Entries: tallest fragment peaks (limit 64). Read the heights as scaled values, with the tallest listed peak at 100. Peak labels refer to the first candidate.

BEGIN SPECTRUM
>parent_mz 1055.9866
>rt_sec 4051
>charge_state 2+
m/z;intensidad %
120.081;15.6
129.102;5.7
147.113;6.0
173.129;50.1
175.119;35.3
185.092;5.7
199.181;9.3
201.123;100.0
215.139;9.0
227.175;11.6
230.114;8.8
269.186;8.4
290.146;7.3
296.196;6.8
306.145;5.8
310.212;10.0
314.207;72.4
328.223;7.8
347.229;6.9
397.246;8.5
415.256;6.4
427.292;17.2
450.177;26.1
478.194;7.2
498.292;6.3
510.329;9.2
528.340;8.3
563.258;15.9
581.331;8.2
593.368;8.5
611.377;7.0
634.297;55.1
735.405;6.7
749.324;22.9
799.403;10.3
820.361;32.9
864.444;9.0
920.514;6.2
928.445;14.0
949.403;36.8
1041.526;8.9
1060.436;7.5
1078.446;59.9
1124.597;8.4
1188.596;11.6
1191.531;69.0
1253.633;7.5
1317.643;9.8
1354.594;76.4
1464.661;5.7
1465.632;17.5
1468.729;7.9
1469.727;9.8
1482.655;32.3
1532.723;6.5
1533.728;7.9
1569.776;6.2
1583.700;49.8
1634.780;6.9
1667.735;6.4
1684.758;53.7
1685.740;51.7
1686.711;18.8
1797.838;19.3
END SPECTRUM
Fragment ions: none
ID: no peptide assigned

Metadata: Sample conditions: organism: Metallosphaera javensis and Candidatus Micrarchaeota ARM-1; material: whole cells; treatment: co-culture with symbiont ARM-1. Proteolysis was carried out with trypsin. Fragmentation was carried out by HCD, with Orbitrap Exploris 480 as the instrument.